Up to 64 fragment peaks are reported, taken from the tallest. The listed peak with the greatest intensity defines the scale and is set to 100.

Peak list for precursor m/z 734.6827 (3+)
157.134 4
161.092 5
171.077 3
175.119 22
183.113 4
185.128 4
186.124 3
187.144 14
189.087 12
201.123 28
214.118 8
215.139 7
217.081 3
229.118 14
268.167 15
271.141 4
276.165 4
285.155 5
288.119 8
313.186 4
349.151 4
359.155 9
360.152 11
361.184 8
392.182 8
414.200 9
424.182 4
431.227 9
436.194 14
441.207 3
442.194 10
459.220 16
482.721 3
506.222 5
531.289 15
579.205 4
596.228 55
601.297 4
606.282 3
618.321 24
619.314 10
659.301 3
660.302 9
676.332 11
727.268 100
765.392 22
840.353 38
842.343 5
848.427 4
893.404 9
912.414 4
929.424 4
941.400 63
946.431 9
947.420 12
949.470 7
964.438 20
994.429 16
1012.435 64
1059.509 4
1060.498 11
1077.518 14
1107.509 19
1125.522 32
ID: STGNVFATDAILATLMC[Carbamidomethyl]C[Carbamidomethyl]TR
Assignment confidence: 99%
Modifications: carbamidomethylation on C17 and carbamidomethylation on C18 | Chemical formula: C91H152N26O31S3 | Bonds covered: 15 of 19 | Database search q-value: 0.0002 | Protein match: Eukaryotic translation initiation factor 3 subunit D (DPMN_041389, A0A9D4CZB3) | Protein positions: 246-265 | Precursor neutral mass: 2201.026 Da | Residues the ladder does not order: S1-T2, G3-N4, A7-D9
Peak labels:
727.268,y5
1012.435,y8
941.400,y7
596.228,y4
840.353,y6
1125.522,y9
175.119,y1
964.438,b10
1107.509,y9-H2O
459.220,b5
994.429,y8-H2O
1077.518,b11
436.194,y3
187.144,int. TL-CO
189.087,b2
360.152,b4
1060.498,b11-NH3
442.194,b5-NH3
660.302,b7-NH3
946.431,b10-H2O
359.155,int. ATDA
431.227,a5
893.404,b9
214.118,int. NV
361.184,int. NVF
288.119,int. ATD
215.139,int. TL
161.092,a2
1059.509,b11-H2O
185.128,int. AI
276.165,y2
271.141,int. GNV
579.205,y4-NH3
157.134,int. AI-CO
606.282,b6
441.207,b5-H2O
217.081,int. TD
171.077,b2-H2O
186.124,int. NV-CO

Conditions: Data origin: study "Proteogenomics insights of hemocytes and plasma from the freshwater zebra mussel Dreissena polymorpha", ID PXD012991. Biological source: Dreissena polymorpha. The protein sample was treated with trypsin for digestion. Instrument = Q Exactive.